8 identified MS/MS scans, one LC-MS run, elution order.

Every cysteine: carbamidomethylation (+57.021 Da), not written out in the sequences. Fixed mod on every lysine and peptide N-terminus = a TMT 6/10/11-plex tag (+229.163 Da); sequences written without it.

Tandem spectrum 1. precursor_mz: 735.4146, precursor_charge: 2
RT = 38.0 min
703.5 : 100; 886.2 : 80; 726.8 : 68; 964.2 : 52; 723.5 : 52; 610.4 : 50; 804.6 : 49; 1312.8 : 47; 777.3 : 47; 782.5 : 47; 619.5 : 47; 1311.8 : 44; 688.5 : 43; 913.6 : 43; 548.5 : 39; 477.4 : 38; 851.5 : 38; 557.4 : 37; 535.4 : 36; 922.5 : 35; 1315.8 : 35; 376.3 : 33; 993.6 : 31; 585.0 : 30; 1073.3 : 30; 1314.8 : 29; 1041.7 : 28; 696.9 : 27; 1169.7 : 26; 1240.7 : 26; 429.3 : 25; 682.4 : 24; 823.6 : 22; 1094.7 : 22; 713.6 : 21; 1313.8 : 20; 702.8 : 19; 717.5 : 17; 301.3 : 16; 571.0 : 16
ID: AQQMYAATK
Conf.: 99%
Runners-up: none close
What each peak is:
703.5 : 100 ?; 886.2 : 80 ?; 726.8 : 68 precursor-H2O^2+; 964.2 : 52 ?; 723.5 : 52 ?; 610.4 : 50 ?; 804.6 : 49 ?; 1312.8 : 47 ?; 777.3 : 47 ?; 782.5 : 47 y5; 619.5 : 47 y4; 1311.8 : 44 ?; 688.5 : 43 b4; 913.6 : 43 y6; 548.5 : 39 y3; 477.4 : 38 y2; 851.5 : 38 b5; 557.4 : 37 b3; 535.4 : 36 ?; 922.5 : 35 b6; 1315.8 : 35 ?; 376.3 : 33 y1; 993.6 : 31 b7; 585.0 : 30 ?; 1073.3 : 30 ?; 1314.8 : 29 ?; 1041.7 : 28 y7; 696.9 : 27 ?; 1169.7 : 26 y8; 1240.7 : 26 ?; 429.3 : 25 b2; 682.4 : 24 ?; 823.6 : 22 a5; 1094.7 : 22 b8; 713.6 : 21 ?; 1313.8 : 20 ?; 702.8 : 19 ?; 717.5 : 17 ?; 301.3 : 16 b1; 571.0 : 16 ?

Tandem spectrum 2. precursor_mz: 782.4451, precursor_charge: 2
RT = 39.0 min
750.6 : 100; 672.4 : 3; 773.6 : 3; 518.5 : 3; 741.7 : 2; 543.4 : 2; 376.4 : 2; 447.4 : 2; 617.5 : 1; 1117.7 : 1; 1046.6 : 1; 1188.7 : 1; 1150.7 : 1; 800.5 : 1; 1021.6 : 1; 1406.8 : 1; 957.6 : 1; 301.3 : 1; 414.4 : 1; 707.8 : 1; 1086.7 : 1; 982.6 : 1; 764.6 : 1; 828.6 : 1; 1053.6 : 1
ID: AIEEQM(ox)VAAK
Conf.: 90%
Runners-up: none close
What each peak is:
750.6 : 100 ?; 672.4 : 3 b4; 773.6 : 3 precursor-H2O^2+; 518.5 : 3 y3; 741.7 : 2 ?; 543.4 : 2 b3; 376.4 : 2 y1; 447.4 : 2 y2; 617.5 : 1 y4; 1117.7 : 1 b8; 1046.6 : 1 b7; 1188.7 : 1 b9; 1150.7 : 1 ?; 800.5 : 1 b5; 1021.6 : 1 ?; 1406.8 : 1 ?; 957.6 : 1 ?; 301.3 : 1 b1; 414.4 : 1 b2; 707.8 : 1 ?; 1086.7 : 1 ?; 982.6 : 1 ?; 764.6 : 1 ?; 828.6 : 1 ?; 1053.6 : 1 ?

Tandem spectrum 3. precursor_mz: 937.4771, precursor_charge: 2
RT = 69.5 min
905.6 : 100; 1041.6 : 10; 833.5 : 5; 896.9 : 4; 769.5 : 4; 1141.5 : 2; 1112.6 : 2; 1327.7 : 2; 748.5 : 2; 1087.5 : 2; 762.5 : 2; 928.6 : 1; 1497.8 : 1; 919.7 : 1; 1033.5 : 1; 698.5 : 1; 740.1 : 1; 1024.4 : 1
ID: M(ox)GLSQAPPVSWNGER
Conf.: 90%
Runners-up: none close
What each peak is:
905.6 : 100 ?; 1041.6 : 10 y9; 833.5 : 5 b6; 896.9 : 4 ?; 769.5 : 4 ?; 1141.5 : 2 ?; 1112.6 : 2 y10; 1327.7 : 2 y12; 748.5 : 2 y6; 1087.5 : 2 ?; 762.5 : 2 b5; 928.6 : 1 ?; 1497.8 : 1 ?; 919.7 : 1 ?; 1033.5 : 1 ?; 698.5 : 1 ?; 740.1 : 1 ?; 1024.4 : 1 ?

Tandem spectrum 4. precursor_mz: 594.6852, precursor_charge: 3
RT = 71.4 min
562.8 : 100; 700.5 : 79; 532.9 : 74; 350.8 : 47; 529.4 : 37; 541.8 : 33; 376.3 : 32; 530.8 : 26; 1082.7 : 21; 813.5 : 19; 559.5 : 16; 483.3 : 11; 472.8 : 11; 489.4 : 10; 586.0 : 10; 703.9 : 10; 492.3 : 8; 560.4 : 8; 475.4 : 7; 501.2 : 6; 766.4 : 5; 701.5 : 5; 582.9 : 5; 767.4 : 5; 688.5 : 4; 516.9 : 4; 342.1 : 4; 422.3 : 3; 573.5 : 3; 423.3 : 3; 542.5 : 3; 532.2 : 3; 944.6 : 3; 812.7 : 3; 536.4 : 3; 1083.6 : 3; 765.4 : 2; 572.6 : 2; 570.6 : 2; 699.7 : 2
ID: EVPPTETVPQVK
Conf.: 90%
Runners-up: none close
What each peak is:
562.8 : 100 ?; 700.5 : 79 y4; 532.9 : 74 b8-H2O^2+; 350.8 : 47 y4^2+; 529.4 : 37 ?; 541.8 : 33 b8^2+; 376.3 : 32 y1; 530.8 : 26 ?; 1082.7 : 21 b8; 813.5 : 19 ?; 559.5 : 16 ?; 483.3 : 11 b7-H2O^2+; 472.8 : 11 ?; 489.4 : 10 ?; 586.0 : 10 ?; 703.9 : 10 ?; 492.3 : 8 b7^2+; 560.4 : 8 ?; 475.4 : 7 y2; 501.2 : 6 ?; 766.4 : 5 ?; 701.5 : 5 y4 M+1; 582.9 : 5 ?; 767.4 : 5 ?; 688.5 : 4 ?; 516.9 : 4 ?; 342.1 : 4 ?; 422.3 : 3 ?; 573.5 : 3 ?; 423.3 : 3 ?; 542.5 : 3 ?; 532.2 : 3 ?; 944.6 : 3 ?; 812.7 : 3 ?; 536.4 : 3 ?; 1083.6 : 3 b8 M+1; 765.4 : 2 ?; 572.6 : 2 ?; 570.6 : 2 ?; 699.7 : 2 ?

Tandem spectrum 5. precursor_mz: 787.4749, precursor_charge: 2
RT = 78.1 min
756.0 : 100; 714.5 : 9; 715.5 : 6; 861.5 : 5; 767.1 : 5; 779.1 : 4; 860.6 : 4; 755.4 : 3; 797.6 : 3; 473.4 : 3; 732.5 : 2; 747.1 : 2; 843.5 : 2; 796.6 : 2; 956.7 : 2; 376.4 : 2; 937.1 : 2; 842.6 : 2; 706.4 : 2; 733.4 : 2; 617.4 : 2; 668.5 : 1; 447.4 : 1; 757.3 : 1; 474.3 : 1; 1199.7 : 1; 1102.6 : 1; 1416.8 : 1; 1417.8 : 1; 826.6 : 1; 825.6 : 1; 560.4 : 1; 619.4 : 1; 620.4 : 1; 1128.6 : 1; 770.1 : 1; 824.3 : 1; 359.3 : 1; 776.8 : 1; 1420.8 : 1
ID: EM(ox)IIQPGIAK
Conf.: 90%
Runners-up: none close
What each peak is:
756.0 : 100 ?; 714.5 : 9 y5; 715.5 : 6 ?; 861.5 : 5 ?; 767.1 : 5 ?; 779.1 : 4 ?; 860.6 : 4 b5; 755.4 : 3 ?; 797.6 : 3 ?; 473.4 : 3 ?; 732.5 : 2 b4; 747.1 : 2 ?; 843.5 : 2 b5-NH3; 796.6 : 2 ?; 956.7 : 2 ?; 376.4 : 2 y1; 937.1 : 2 ?; 842.6 : 2 ?; 706.4 : 2 ?; 733.4 : 2 ?; 617.4 : 2 ?; 668.5 : 1 ?; 447.4 : 1 y2; 757.3 : 1 ?; 474.3 : 1 ?; 1199.7 : 1 ?; 1102.6 : 1 ?; 1416.8 : 1 ?; 1417.8 : 1 ?; 826.6 : 1 ?; 825.6 : 1 ?; 560.4 : 1 ?; 619.4 : 1 ?; 620.4 : 1 ?; 1128.6 : 1 ?; 770.1 : 1 ?; 824.3 : 1 ?; 359.3 : 1 ?; 776.8 : 1 ?; 1420.8 : 1 ?

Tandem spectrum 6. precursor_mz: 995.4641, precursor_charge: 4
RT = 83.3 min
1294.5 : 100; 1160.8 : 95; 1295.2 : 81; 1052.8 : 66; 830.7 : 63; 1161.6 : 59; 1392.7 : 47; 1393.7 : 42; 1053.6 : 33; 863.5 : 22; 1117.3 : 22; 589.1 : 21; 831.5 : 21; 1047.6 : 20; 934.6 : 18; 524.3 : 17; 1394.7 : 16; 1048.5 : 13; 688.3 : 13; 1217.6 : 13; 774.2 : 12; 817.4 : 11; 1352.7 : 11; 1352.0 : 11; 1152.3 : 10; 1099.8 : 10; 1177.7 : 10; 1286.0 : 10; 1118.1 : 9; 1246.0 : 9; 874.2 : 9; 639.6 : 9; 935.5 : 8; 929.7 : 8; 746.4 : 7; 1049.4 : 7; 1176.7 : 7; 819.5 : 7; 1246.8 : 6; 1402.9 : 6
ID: MATSQADIETDPGISEPDGATAQTSADGSQAQNLESR
Conf.: 90%
Runners-up: none close
What each peak is:
1294.5 : 100 y26^2+; 1160.8 : 95 y23^2+; 1295.2 : 81 ?; 1052.8 : 66 y21^2+; 830.7 : 63 b14^2+; 1161.6 : 59 ?; 1392.7 : 47 b11; 1393.7 : 42 b11 M+1; 1053.6 : 33 ?; 863.5 : 22 ?; 1117.3 : 22 y22^2+; 589.1 : 21 ?; 831.5 : 21 ?; 1047.6 : 20 b8; 934.6 : 18 b7; 524.3 : 17 b8^2+; 1394.7 : 16 ?; 1048.5 : 13 b8 M+1; 688.3 : 13 ?; 1217.6 : 13 ?; 774.2 : 12 b13^2+; 817.4 : 11 y7; 1352.7 : 11 b25^2+; 1352.0 : 11 y27^2+; 1152.3 : 10 ?; 1099.8 : 10 b20-H2O^2+; 1177.7 : 10 ?; 1286.0 : 10 ?; 1118.1 : 9 ?; 1246.0 : 9 y25^2+; 874.2 : 9 ?; 639.6 : 9 b10^2+; 935.5 : 8 b7 M+1; 929.7 : 8 ?; 746.4 : 7 y6; 1049.4 : 7 ?; 1176.7 : 7 b9; 819.5 : 7 b6; 1246.8 : 6 ?; 1402.9 : 6 ?

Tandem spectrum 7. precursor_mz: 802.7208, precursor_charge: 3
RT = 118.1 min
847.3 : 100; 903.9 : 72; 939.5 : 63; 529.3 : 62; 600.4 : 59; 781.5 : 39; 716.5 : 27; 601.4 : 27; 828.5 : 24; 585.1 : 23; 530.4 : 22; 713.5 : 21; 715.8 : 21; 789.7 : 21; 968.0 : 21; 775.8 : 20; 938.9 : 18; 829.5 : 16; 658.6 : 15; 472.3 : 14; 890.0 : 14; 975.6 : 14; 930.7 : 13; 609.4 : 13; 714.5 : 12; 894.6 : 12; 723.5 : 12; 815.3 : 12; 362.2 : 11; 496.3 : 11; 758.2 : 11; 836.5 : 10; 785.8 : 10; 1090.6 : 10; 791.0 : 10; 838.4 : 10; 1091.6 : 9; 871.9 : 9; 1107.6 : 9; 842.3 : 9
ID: EHINLGCDM(ox)DFDIAGPSIR selected as M+1
Conf.: 90%
Runners-up: none close
What each peak is:
847.3 : 100 b12^2+; 903.9 : 72 b13^2+; 939.5 : 63 ?; 529.3 : 62 y5; 600.4 : 59 y6; 781.5 : 39 ?; 716.5 : 27 ?; 601.4 : 27 y6 M+1; 828.5 : 24 y8; 585.1 : 23 b8^2+; 530.4 : 22 y5 M+1; 713.5 : 21 y7; 715.8 : 21 b10^2+; 789.7 : 21 b11^2+; 968.0 : 21 ?; 775.8 : 20 ?; 938.9 : 18 b14^2+; 829.5 : 16 y8 M+1; 658.6 : 15 b9^2+; 472.3 : 14 y4; 890.0 : 14 y16-H2O^2+; 975.6 : 14 y9; 930.7 : 13 ?; 609.4 : 13 b3; 714.5 : 12 y7 M+1; 894.6 : 12 b13-H2O^2+; 723.5 : 12 b4; 815.3 : 12 ?; 362.2 : 11 b4^2+; 496.3 : 11 b2; 758.2 : 11 ?; 836.5 : 10 b5; 785.8 : 10 ?; 1090.6 : 10 y10; 791.0 : 10 ?; 838.4 : 10 ?; 1091.6 : 9 ?; 871.9 : 9 ?; 1107.6 : 9 ?; 842.3 : 9 ?

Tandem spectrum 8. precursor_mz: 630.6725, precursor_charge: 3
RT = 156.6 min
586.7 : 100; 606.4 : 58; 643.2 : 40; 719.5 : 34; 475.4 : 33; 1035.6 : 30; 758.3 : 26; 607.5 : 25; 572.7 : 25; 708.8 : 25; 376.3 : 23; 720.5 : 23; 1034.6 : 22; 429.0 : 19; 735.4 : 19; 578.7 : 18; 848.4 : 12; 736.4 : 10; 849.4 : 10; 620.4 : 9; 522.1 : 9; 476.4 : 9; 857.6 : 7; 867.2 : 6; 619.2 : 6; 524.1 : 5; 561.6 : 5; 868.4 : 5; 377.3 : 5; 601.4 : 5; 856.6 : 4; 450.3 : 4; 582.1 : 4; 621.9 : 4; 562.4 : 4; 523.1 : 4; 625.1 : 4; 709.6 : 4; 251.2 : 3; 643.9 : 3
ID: TECDLWHLMVK
Conf.: 99%
Runners-up: none close
What each peak is:
586.7 : 100 b7^2+; 606.4 : 58 y3; 643.2 : 40 b8^2+; 719.5 : 34 y4; 475.4 : 33 y2; 1035.6 : 30 ?; 758.3 : 26 b10^2+; 607.5 : 25 y3 M+1; 572.7 : 25 ?; 708.8 : 25 b9^2+; 376.3 : 23 y1; 720.5 : 23 ?; 1034.6 : 22 b6; 429.0 : 19 y5^2+; 735.4 : 19 b4; 578.7 : 18 y7^2+; 848.4 : 12 b5; 736.4 : 10 b4 M+1; 849.4 : 10 ?; 620.4 : 9 b3; 522.1 : 9 y6^2+; 476.4 : 9 y2 M+1; 857.6 : 7 ?; 867.2 : 6 ?; 619.2 : 6 ?; 524.1 : 5 ?; 561.6 : 5 ?; 868.4 : 5 ?; 377.3 : 5 y1 M+1; 601.4 : 5 ?; 856.6 : 4 y5; 450.3 : 4 ?; 582.1 : 4 ?; 621.9 : 4 ?; 562.4 : 4 ?; 523.1 : 4 ?; 625.1 : 4 precursor-H2O^3+; 709.6 : 4 ?; 251.2 : 3 ?; 643.9 : 3 ?

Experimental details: The sample originates from Homo sapiens. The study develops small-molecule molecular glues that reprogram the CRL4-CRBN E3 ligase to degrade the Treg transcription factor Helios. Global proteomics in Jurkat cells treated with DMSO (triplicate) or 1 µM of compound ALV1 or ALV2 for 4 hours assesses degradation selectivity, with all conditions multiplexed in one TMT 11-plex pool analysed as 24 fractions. The sample: run type: fraction series; strain: Jurkat; material: cells; health: T-cell acute lymphoblastic leukemia cell line; time: 4 hours; tmt channels: vehicle (DMSO) x3, ALV1 1 µM, ALV2 1 µM; fraction: 11. The proteins underwent trypsin digestion. Acquisition: CID on Orbitrap Fusion Lumos. Fragments were measured at unit resolution, so match them within 0.5 m/z.